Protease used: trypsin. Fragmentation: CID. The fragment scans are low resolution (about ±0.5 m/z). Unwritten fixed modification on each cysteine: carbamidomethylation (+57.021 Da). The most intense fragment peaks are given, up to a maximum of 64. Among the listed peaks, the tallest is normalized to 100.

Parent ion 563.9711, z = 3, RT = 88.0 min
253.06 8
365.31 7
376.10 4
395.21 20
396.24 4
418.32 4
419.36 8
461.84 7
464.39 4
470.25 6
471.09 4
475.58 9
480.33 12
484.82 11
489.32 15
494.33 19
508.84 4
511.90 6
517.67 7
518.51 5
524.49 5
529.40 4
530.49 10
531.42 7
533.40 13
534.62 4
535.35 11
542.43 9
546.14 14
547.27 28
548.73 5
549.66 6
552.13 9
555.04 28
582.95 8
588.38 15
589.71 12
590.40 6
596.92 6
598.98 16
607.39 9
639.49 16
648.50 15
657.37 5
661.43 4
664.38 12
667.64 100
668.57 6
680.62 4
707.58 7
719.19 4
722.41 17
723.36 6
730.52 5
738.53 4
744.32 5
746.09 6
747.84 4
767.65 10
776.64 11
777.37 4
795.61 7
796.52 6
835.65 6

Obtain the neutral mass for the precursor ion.
The calculation (m/z − 1.00728) × 3 returns 1688.891 Da.

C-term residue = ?
It is arginine (R).

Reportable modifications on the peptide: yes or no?
None to report.

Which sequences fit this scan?
EFHKDVVIDLVGYR 99%

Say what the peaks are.
395.21,y3
494.33,y4
722.41,y6
598.98,b10^2
648.50,b11^2
533.40,b9-H2O^2
484.82,b8^2
607.39,y5
542.43,b9^2 or b4
419.36,b7-H2O^2
707.58,y12^2
723.36,y6 isotope
657.37,b5
418.32,y7^2

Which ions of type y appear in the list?
y3, y4, y5, y6, y7 and y12.